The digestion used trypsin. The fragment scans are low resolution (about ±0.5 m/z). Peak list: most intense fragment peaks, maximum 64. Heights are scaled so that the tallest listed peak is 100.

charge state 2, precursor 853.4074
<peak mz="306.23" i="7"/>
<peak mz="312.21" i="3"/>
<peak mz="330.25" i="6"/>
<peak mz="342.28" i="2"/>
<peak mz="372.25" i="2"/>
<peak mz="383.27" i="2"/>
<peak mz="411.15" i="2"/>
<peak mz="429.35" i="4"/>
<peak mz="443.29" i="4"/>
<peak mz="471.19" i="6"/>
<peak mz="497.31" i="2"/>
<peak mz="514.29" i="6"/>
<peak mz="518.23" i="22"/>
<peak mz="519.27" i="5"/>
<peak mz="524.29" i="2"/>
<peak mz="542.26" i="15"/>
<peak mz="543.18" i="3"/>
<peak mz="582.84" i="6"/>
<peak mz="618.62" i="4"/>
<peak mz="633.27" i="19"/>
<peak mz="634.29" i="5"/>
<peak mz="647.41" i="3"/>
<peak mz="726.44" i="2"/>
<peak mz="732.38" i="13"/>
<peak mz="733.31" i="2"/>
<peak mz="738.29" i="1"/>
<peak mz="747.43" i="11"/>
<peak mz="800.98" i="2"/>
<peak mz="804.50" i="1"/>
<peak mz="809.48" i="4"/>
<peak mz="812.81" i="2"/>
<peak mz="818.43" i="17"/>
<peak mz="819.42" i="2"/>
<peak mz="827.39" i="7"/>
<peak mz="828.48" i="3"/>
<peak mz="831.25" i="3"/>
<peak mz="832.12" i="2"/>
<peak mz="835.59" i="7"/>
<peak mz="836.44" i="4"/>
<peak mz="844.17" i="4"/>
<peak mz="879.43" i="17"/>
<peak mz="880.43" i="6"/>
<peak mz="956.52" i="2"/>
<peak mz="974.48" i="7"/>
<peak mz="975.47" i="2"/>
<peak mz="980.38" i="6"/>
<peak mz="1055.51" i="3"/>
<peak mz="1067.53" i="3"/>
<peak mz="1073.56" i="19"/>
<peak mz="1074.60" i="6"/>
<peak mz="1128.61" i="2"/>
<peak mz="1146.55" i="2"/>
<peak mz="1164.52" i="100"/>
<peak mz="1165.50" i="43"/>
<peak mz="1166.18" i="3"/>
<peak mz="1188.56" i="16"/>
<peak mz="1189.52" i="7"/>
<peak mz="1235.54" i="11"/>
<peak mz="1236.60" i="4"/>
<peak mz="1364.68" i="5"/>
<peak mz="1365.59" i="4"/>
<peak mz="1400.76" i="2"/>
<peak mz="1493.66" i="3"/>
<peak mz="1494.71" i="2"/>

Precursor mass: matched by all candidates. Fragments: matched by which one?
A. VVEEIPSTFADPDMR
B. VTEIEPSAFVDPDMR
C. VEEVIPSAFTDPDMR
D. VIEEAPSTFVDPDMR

Answer: D
Matched b and y fragment ions: 6 for A, 13 for B, 6 for C and 23 for D.

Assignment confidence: 99%
Labelled peaks: y2 306.23, b3 342.28, a4 443.29, b4 471.19, a5 514.29, y4 518.23, y4 isotope 519.27, b5-H2O 524.29, b5 542.26, b5 isotope 543.18, y10++ 582.84, y5 633.27, y5 isotope 634.29, b7 726.44, y6 732.38, y6 isotope 733.31, y13++ 747.43, b8-H2O 809.48, b8 827.39, b8 isotope 828.48, y7 879.43, y7 isotope 880.43, b9-H2O 956.52, b9 974.48, b9 isotope 975.47, y8 980.38, b10-H2O 1055.51, y9 1067.53, b10 1073.56, b10 isotope 1074.60, y10-H2O 1146.55, y10 1164.52, y10 isotope 1165.50, b11 1188.56, b11 isotope 1189.52, y11 1235.54, y11 isotope 1236.60, y12 1364.68, y12 isotope 1365.59, b13 1400.76, y13 1493.66, y13 isotope 1494.71